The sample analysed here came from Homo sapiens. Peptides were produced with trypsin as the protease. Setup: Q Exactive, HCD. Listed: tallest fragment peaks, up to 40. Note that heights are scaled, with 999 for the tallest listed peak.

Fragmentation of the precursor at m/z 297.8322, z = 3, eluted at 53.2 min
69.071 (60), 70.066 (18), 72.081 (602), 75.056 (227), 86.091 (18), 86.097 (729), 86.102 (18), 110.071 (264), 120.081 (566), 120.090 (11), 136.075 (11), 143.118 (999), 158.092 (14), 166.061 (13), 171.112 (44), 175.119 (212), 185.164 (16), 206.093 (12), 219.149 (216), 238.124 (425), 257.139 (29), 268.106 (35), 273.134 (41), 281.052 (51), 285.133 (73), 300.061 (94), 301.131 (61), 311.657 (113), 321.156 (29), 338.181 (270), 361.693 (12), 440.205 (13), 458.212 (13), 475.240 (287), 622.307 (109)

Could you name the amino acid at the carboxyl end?
Arginine (R)

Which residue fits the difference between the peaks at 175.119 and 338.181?
The residue mass of tyrosine (Y) is 163.063, which matches the gap of 163.062.

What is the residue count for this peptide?
7 amino acid residues.

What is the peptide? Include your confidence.
GIVFHYR, 99%

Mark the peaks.
175.119 y1, 338.181 y2, 475.240 y3, 238.124 y3^2, 622.307 y4, 311.657 y4^2, 171.112 b2, 158.092 y1-17, 321.156 y2-17, 458.212 y3-17, 143.118 a2, 257.139 int FH-28, 273.134 int HY-28, 285.133 int FH, 301.131 int HY, 72.081 imm. V, 86.097 imm. L/I, 110.071 imm. H, 120.081 imm. F, 136.075 imm. Y

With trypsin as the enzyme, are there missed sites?
Count: 0.

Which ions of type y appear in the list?
y1, y2, y3 and y4.

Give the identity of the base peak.
Peak at m/z 143.118, assigned a2: the first 2 residues (GI), charge 1+, minus CO.